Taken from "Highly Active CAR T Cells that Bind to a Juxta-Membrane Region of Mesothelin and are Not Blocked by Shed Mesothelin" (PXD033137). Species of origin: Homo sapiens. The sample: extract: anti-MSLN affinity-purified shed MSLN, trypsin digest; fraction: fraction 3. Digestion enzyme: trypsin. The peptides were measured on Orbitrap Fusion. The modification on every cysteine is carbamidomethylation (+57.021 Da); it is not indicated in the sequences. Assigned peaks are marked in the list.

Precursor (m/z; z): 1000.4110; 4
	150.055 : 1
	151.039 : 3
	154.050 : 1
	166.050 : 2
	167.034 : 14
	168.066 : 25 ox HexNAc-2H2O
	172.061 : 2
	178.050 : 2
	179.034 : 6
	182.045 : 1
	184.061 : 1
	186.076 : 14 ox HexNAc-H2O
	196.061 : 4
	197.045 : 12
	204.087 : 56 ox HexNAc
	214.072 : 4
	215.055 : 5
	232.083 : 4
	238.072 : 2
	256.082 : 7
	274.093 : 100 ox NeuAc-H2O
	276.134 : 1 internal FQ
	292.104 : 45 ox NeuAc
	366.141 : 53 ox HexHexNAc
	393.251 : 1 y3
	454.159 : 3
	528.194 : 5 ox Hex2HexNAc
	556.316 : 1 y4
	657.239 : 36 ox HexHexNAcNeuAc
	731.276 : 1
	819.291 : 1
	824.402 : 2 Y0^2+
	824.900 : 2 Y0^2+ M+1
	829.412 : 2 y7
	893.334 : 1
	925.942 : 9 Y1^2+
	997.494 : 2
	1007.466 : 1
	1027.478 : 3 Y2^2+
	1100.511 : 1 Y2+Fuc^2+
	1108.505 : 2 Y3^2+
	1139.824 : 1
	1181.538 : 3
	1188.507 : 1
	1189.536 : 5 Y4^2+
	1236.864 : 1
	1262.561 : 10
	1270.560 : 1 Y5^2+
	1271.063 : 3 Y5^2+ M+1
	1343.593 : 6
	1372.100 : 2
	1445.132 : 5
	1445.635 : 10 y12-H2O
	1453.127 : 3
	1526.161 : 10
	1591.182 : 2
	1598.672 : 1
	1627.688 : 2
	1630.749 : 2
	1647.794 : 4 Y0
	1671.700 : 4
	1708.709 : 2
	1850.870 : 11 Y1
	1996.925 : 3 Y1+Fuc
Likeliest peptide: LAFQNMN[Glycan:HexNAc4Hex5Fuc1NeuAc2]GSEYFVK
Posterior probability: 90%
Lower-ranked matches: none close
Mods: an N-glycan of composition HexNAc4Hex5Fuc1NeuAc2 on N7; Explained intensity: 74%; Bonds covered: 3 of 13; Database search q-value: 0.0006; Residues the ladder does not order: L1-N7, G8-E10, F12-K14